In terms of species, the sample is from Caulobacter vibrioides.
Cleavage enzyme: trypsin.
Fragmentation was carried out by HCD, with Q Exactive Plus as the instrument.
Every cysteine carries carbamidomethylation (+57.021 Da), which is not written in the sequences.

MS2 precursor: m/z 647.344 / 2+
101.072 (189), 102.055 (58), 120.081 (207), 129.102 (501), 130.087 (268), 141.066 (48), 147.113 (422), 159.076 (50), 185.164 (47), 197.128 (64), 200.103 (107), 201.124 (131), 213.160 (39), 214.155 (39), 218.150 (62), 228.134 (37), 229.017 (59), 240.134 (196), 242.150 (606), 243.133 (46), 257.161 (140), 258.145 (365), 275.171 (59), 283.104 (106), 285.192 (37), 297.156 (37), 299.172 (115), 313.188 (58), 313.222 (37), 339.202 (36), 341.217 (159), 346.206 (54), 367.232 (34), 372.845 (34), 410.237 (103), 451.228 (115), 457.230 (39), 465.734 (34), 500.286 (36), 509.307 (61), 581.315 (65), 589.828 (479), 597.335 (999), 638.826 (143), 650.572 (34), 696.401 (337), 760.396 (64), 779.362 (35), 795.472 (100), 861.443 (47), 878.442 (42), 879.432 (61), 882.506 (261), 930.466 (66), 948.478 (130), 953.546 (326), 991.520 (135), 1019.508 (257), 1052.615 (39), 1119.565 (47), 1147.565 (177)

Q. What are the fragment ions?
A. 101.07 -> immonium Q, 120.08 -> immonium F, 129.10 -> y1-H2O, 130.09 -> y1-NH3, 147.11 -> y1, 201.12 -> a2, 257.16 -> y2-H2O, 258.15 -> y2-NH3, 275.17 -> y2, 346.21 -> y3, 465.73 -> b8-H2O^2, 581.32 -> y10-NH3^2, 589.83 -> y10^2, 638.83 -> prec-NH3^2, 760.40 -> b6, 861.44 -> b7, 930.47 -> b8-H2O, 948.48 -> b8, 991.52 -> a9, 1019.51 -> b9, 1147.57 -> b10

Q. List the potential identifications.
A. DIRFDLTSAQK (prob. 99%)

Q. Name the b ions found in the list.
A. b6, b7, b8, b9 and b10.

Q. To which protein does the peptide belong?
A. Metal-dependent hydrolase (CCNA_01406, A0A0H3C6G1), residues 20 to 30.

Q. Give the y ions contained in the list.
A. y1, y2, y3 and y10.